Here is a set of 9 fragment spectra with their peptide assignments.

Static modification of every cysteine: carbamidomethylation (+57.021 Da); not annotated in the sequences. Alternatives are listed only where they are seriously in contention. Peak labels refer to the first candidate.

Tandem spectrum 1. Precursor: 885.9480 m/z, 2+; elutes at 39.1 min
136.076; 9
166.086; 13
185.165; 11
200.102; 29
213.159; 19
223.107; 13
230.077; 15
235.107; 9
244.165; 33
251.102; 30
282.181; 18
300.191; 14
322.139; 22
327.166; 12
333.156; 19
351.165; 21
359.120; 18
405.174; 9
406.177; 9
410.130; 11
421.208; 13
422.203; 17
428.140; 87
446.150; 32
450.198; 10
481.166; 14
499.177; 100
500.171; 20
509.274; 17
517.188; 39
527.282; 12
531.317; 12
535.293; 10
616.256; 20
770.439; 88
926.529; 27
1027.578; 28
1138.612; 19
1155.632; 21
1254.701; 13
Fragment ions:
244.165	y2 +PK
531.317	y5 +SSL
770.439	y8 +PAA
926.529	y10 +GV
1027.578	y11 +T
1155.632	y12 +Q
1254.701	y13 +V
359.120	b3 +[+42.0106]-SDN
446.150	b4 +S
517.188	b5 +A
616.256	b6 +V
1138.612	y12-NH3
428.140	b4-H2O
499.177	b5-H2O
230.077	int(DN)
327.166	int(PAAS)
527.282	int(PAASSL)
Possible identities:
  [+42.0106]-SDNSAVQTGVPAASSLPK (0.99)

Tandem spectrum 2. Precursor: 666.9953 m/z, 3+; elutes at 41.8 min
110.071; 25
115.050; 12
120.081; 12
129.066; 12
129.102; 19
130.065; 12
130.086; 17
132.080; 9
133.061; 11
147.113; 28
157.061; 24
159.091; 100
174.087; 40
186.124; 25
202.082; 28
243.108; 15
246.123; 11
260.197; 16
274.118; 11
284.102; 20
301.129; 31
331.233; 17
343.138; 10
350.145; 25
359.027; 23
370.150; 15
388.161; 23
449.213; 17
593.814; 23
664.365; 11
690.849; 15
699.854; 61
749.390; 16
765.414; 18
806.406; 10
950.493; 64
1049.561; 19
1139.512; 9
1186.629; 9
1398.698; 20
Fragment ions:
147.113	y1 +K
260.197	y2 +L
331.233	y3 +A
664.365	y6 +GFE
765.414	y7 +T
950.493	y9 +GQ
1049.561	y10 +V
1186.629	y11 +H
593.814	y11 2+
1398.698	y13 +PD
699.854	y13 2+
749.390	y14 2+ +V
806.406	y15 2+ +N
202.082	b2 +NS
388.161	b3 +W
129.102	y1-H2O
130.086	y1-NH3
690.849	y13-H2O 2+
370.150	b3-H2O
174.087	a2
246.123	int(SW-CO)
274.118	int(SW)
301.129	int(WN)
350.145	int(PDH)
449.213	int(VPDH)
110.071	immonium H
120.081	immonium F
159.091	immonium W
Possible identities:
  NSWNVPDHVGQTGFEALK (0.99)

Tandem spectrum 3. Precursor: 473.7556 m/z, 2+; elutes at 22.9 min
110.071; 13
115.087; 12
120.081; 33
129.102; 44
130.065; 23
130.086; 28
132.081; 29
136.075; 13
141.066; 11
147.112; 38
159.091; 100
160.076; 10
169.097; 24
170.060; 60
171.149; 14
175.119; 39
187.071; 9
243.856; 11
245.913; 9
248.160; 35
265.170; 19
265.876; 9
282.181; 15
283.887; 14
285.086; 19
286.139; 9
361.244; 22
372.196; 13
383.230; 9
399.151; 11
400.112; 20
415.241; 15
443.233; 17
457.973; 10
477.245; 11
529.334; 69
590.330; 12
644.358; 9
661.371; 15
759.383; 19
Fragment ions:
147.112	y1 +K
477.245	y4 +MQA
590.330	y5 +L
661.371	y6 +A
187.071	b2 +AD
286.139	b3 +V
129.102	y1-H2O
130.086	y1-NH3
Possible identities:
  ADVALMQAK (0.90)

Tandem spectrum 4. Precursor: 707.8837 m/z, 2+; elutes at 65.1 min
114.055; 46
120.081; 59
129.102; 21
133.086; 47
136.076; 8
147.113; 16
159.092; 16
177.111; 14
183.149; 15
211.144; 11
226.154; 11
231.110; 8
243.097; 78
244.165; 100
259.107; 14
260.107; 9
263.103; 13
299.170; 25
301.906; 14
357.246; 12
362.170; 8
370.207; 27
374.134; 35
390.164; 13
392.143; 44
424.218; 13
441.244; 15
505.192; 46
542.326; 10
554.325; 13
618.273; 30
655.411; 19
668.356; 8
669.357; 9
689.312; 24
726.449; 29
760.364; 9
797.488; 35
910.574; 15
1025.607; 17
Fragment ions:
147.113	y1 +K
244.165	y2 +P
357.246	y3 +L
542.326	y5 +NA
655.411	y6 +L
726.449	y7 +A
797.488	y8 +A
910.574	y9 +L
1025.607	y10 +D
114.055	b1 +[+42.0106]-A
243.097	b2 +E
390.164	b3 +F
505.192	b4 +D
618.273	b5 +L
689.312	b6 +A
129.102	y1-H2O
226.154	y2-H2O
362.170	a3
183.149	int(LP-CO)
211.144	int(LP)
263.103	int(FD)
299.170	int(ALN)
370.207	int(AALN)
374.134	int(EFD-H2O)
392.143	int(EFD)
120.081	immonium F
Possible identities:
  [+42.0106]-AEFDLAALNALPK (0.99)

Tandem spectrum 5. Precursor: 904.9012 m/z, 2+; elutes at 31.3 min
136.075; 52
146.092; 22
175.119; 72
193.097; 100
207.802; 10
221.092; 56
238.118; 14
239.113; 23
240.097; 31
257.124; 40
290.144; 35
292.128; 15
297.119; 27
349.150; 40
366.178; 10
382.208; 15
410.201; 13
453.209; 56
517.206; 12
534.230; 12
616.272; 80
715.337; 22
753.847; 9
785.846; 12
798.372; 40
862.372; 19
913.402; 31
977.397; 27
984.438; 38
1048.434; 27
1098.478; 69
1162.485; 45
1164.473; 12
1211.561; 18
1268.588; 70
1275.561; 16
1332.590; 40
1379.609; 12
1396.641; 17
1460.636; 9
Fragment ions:
175.119	y1 +R
290.144	y2 +D
453.209	y3 +Y
616.272	y4 +Y
715.337	y5 +V
862.372	y6 +M[+15.9949]
977.397	y7 +D
1048.434	y8 +A
1162.485	y9 +N
1275.561	y10 +L
1332.590	y11 +G
1460.636	y12 +Q
221.092	b2 +GY
349.150	b3 +Q
534.230	b5 +QG
798.372	y6-CH4SO
913.402	y7-CH4SO
984.438	y8-CH4SO
1098.478	y9-CH4SO
1211.561	y10-CH4SO
1268.588	y11-CH4SO
1396.641	y12-CH4SO
785.846	y13-H2O 2+
517.206	b5-NH3
193.097	a2
257.124	int(QQ)
292.128	int(YQ)
136.075	immonium Y
Possible identities:
  GYQQGLNADM[+15.9949]VYYDR (0.99)

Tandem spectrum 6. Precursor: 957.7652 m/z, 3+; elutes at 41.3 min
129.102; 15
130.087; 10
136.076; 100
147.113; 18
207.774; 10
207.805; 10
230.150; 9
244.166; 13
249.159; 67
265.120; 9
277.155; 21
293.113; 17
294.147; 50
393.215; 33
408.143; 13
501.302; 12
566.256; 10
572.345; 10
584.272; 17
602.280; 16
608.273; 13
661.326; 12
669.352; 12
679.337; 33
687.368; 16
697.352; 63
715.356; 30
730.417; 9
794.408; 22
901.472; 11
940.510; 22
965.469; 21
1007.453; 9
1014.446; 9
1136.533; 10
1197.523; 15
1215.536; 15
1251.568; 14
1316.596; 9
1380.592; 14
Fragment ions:
147.113	y1 +K
294.147	y2 +M[+15.9949]
393.215	y3 +V
794.408	y7
965.469	y9 +GN
1136.533	y11 +GN
1251.568	y12 +D
1380.592	y13 +E
277.155	b2 +LY
1014.446	b8
1215.536	b10 +NS
608.273	b10 2+
129.102	y1-H2O
130.087	y1-NH3
230.150	y2-CH4SO
901.472	y9-CH4SO
1197.523	b10-H2O
249.159	a2
265.120	int(YE-CO)
293.113	int(YE)
408.143	int(YED)
136.076	immonium Y
Possible identities:
  LYSDKFEMNSLYEDGNGNSSNLVM[+15.9949]K (0.90)

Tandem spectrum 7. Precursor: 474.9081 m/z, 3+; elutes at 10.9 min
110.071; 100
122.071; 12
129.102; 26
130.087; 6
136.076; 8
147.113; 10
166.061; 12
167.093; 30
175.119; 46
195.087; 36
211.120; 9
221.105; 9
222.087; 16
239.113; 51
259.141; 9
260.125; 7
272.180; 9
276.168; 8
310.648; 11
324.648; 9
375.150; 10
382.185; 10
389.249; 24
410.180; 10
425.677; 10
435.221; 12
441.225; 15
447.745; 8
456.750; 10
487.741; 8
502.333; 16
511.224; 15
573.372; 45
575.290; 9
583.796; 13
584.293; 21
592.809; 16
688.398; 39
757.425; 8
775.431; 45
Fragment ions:
175.119	y1 +R
276.168	y2 +T
389.249	y3 +L
502.333	y4 +I
573.372	y5 +A
688.398	y6 +D
775.431	y7 +S
456.750	y8 2+ +H
592.809	y11 2+ +GTN
441.225	y12 3+ +H
239.113	b2 +TH
511.224	b5 +GTN
324.648	b6 2+ +H
425.677	b8 2+ +SD
259.141	y2-NH3
757.425	y7-H2O
447.745	y8-H2O 2+
583.796	y11-H2O 2+
584.293	y11-NH3 2+
221.105	b2-H2O
211.120	a2
167.093	int(HG-CO)
195.087	int(HG)
410.180	int(HGTN)
110.071	immonium H
Possible identities:
  THGTNHSDAILTR (0.99)

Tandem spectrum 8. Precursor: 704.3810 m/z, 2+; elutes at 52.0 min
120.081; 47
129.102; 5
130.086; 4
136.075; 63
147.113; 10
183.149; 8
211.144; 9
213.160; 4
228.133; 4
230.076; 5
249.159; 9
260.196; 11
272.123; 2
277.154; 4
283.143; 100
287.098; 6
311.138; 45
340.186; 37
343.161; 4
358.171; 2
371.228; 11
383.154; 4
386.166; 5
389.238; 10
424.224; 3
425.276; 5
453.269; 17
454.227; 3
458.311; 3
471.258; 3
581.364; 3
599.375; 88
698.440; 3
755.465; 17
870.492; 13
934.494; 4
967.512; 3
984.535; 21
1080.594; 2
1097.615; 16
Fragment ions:
147.113	y1 +K
260.196	y2 +I
389.238	y3 +E
599.375	y5 +PI
698.440	y6 +V
755.465	y7 +G
870.492	y8 +D
984.535	y9 +N
1097.615	y10 +L
311.138	b2 +FY
424.224	b3 +L
129.102	y1-H2O
130.086	y1-NH3
371.228	y3-H2O
581.364	y5-H2O
967.512	y9-NH3
1080.594	y10-NH3
283.143	a2
183.149	int(PI-CO)
211.144	int(PI)
228.133	int(LN)
230.076	int(ND)
249.159	int(YL-CO)
272.123	int(DGV)
277.154	int(YL)
287.098	int(NDG)
340.186	int(PIE)
343.161	int(LND)
386.166	int(NDGV)
453.269	int(PIEI)
120.081	immonium F
136.075	immonium Y
Possible identities:
  FYLNDGVPIEIK (0.99)

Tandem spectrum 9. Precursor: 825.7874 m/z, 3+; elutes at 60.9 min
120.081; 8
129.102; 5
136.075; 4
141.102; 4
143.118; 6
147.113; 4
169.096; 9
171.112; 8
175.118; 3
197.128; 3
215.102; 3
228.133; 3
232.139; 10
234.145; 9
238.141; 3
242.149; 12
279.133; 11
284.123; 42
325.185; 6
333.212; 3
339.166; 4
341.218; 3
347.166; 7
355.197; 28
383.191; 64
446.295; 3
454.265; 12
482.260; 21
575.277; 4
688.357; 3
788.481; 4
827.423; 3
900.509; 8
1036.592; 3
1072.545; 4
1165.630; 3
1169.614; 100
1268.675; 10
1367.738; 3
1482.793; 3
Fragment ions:
147.113	y1 +K
234.145	y2 +S
333.212	y3 +V
446.295	y4 +L
788.481	y7 +QTL
1036.592	y9 +TF
1165.630	y10 +E
171.112	b2 +GI
242.149	b3 +A
341.218	b4 +V
129.102	y1-H2O
143.118	a2
120.081	immonium F
Possible identities:
  GIAVQPVQSTISEETFQTLLVSK (0.90)

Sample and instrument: Digest: trypsin. Mass spectrometer: Q Exactive. Fragmentation method: HCD.